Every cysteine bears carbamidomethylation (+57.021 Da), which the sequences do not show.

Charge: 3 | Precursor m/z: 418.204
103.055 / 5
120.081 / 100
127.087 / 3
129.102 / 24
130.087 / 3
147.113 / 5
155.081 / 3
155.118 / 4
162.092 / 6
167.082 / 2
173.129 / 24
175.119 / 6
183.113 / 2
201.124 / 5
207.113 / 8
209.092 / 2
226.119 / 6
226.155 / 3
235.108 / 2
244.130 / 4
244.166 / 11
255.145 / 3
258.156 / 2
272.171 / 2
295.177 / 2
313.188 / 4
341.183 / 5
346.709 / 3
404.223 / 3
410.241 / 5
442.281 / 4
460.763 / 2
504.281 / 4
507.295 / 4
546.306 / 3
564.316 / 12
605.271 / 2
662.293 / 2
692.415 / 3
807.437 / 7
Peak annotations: 120.08: immonium F, 173.13: int. SL-28, 129.10: y1-18, 564.32: y6-98, 244.17: y2, 207.11: a2, 807.44: y8-98, 201.12: int. SL, 147.11: y1, 410.24: y4-98, 507.30: y5-98, 244.13: int. DK, 504.28: y10-98^2, 313.19: y3-98, 404.22: y8-98^2, 346.71: y7-98^2, 226.16: y2-18, 155.08: int. GP, 692.42: y7-98, 127.09: int. GP-28, 130.09: y1-17, 662.29: y6, 460.76: y9-98^2, 235.11: b2, 605.27: y5, 183.11: int. SL-18
Sequence: FSLDKGPPS[+79.9663]PK 0.99
PTMs: phosphorylation on S9
Calculated monoisotopic mass: 1251.5901 Da
Share of listed intensity explained: 82%
Bonds covered: 5 of 10
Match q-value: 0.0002
Precursor neutral mass: 1251.590 Da
Order not fixed by the main ion series: F1-S2, L3-K5, P7-S9

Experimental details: Source species: Neurospora crassa. Sample details: strain: FGSC 2489; genotype: wild type; medium: Vogel's salts, pre-grown on 2% sucrose; treatment: D-glucose; dose: 2 mM; time: 2 minute; extract: IMAC phosphopeptide enrichment. Proteolysis: trypsin. Instrument of acquisition: Q Exactive.